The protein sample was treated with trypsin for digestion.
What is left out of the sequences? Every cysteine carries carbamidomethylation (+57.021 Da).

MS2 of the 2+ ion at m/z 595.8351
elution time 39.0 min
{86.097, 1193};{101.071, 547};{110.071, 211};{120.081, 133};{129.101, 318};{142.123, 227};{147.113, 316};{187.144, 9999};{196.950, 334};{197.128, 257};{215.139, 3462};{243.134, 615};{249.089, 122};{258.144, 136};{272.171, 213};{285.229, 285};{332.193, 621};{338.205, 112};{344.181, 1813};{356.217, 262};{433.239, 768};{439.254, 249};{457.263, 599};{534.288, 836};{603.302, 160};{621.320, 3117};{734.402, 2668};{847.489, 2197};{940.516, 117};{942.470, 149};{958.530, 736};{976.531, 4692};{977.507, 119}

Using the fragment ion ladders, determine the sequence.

The precursor is at m/z 595.8351, its charge is 2+, and its neutral mass is 1189.656 Da.

In the y series, reading runs from the C-terminus and begins at water plus a proton (19.018):
y1 147.113: +128.095 = K
y3 332.193: +185.080 = maybe A + N, or G + Q; order not shown
y4 433.239: +101.046 = T
y5 534.288: +101.049 = T
y6 621.320: +87.032 = S
y7 734.402: +113.082 = L/I
y8 847.489: +113.087 = L/I
y9 976.531: +129.042 = E
MH+ exceeds the last y ion by 214.13, corresponding to maybe L/I + T; order not shown

Stepping through the b ions from the N-terminus, beginning from a proton (1.007):
b2 215.139: +214.132 = maybe L/I + T; order not shown
b3 344.181: +129.042 = E
b4 457.263: +113.082 = L/I

The steps fix [214.132]ELLSTT[185.080]K, where a mass stands for residues that they leave open. L = Leu or Ile.

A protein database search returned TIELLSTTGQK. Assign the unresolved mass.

The gap of 214.132 is TI, calculated 214.132.
The gap of 185.080 is GQ, calculated 185.080.
Calculated mass 1189.655 Da; observed 1189.656 Da.

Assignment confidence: confident
What each peak is: imm. L/I = 86.097, imm. Q = 101.071, y1-18 = 129.101, y1 = 147.113, a2 = 187.144, b2-18 = 197.128, b2 = 215.139, internal IE = 243.134, y2-17 = 258.144, y3 = 332.193, internal IEL-18 = 338.205, b3 = 344.181, internal IEL = 356.217, y4 = 433.239, b4-18 = 439.254, b4 = 457.263, y5 = 534.288, y6 = 621.320, y7 = 734.402, y8 = 847.489, y9 = 976.531